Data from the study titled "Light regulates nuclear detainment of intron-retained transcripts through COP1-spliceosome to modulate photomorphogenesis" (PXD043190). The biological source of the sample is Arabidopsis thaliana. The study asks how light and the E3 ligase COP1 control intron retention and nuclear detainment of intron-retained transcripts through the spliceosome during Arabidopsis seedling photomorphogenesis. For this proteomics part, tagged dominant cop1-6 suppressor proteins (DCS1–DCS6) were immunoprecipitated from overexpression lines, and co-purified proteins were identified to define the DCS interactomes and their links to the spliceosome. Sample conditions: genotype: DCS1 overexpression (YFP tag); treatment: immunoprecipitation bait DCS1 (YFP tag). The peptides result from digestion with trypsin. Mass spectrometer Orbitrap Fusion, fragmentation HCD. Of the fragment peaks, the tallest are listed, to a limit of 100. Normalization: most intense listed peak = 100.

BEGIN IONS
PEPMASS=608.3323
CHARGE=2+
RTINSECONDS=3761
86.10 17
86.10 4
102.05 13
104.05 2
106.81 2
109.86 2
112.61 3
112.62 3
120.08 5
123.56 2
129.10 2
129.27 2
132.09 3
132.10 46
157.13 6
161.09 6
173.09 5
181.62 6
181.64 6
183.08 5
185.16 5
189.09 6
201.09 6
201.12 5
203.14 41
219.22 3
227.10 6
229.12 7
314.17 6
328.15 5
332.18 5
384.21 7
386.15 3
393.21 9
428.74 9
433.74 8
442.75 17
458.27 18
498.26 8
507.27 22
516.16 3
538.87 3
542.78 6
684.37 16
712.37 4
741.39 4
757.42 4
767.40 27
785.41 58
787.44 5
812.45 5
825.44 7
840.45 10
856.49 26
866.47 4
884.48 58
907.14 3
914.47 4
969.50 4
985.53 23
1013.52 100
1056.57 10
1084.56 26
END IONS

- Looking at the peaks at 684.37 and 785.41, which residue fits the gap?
  The peaks are 101.04 apart, matching threonine (T) with residue mass 101.05.

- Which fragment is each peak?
  132.10 (y1+), 203.14 (y2+), 332.18 (y3+), 189.09 (b2+), 458.27 (b4+), 684.37 (b6+), 785.41 (b7+), 393.21 (b7++), 884.48 (b8+), 442.75 (b8++), 1013.52 (b9+), 507.27 (b9++), 1084.56 (b10+), 542.78 (b10++), 314.17 (y3-H2O+), 767.40 (b7-H2O+), 384.21 (b7-H2O++), 866.47 (b8-H2O+), 433.74 (b8-H2O++), 498.26 (b9-H2O++), 161.09 (a2+), 757.42 (a7+), 856.49 (a8+), 985.53 (a9+), 1056.57 (a10+), 173.09 (int EA-CO), 183.08 (int EA-H2O), 201.09 (int EA), 201.12 (int SL), 227.10 (int PE), 229.12 (int VE), 328.15 (int PET), 86.10 (Imm-L/I), 102.05 (Imm-E)

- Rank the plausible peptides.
  1) TSLRPETVEAL (99%)

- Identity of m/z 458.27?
  You are looking at b4+ at m/z 458.27, which corresponds to the first 4 residues (TSLR), charge 1+.

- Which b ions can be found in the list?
  b2, b4, b6, b7, b8, b9 and b10.